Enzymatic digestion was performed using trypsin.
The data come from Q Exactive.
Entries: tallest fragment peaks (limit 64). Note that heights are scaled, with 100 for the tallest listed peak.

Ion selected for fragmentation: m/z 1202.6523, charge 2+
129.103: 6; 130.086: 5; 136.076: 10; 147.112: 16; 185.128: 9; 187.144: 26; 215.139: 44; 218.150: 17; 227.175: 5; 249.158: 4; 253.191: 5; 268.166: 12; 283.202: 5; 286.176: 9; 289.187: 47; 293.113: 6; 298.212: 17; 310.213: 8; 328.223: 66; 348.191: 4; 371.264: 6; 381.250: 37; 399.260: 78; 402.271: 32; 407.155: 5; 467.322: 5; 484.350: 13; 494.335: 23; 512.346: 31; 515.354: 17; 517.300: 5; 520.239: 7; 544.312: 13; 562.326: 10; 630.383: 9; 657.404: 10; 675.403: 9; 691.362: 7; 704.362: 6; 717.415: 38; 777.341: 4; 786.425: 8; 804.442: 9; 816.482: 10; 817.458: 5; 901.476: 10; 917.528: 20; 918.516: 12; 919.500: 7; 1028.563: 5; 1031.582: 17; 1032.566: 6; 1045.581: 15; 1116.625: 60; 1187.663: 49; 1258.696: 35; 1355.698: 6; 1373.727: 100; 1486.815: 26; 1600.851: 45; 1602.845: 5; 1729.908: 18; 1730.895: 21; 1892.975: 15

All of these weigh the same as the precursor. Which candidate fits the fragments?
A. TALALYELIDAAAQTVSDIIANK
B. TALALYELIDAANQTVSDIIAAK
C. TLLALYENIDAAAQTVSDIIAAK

Answer: C (TLLALYENIDAAAQTVSDIIAAK). For the b and y ions, the match counts are 3 for A, 12 for B and 25 for C.

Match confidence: 0.99
Marked peaks:
y1-H2O 129.103
y1-NH3 130.086
imm Y 136.076
y1 147.112
internal LA 185.128
a2 187.144
b2 215.139
y2 218.150
internal LL 227.175
y3 289.187
internal YE 293.113
internal LLA 298.212
b3-H2O 310.213
b3 328.223
internal ALY 348.191
a4 371.264
b4-H2O 381.250
b4 399.260
y4 402.271
internal YEN 407.155
a5 484.350
b5-H2O 494.335
b5 512.346
y5 515.354
internal LYEN 520.239
y6 630.383
b6-H2O 657.404
b6 675.403
y7 717.415
b7 804.442
y8 816.482
b8-NH3 901.476
y9 917.528
y10-NH3 1028.563
b9 1031.582
y10 1045.581
y11 1116.625
y12 1187.663
y13 1258.696
y14 1373.727
y15 1486.815
y16 1600.851
y17 1729.908
y18 1892.975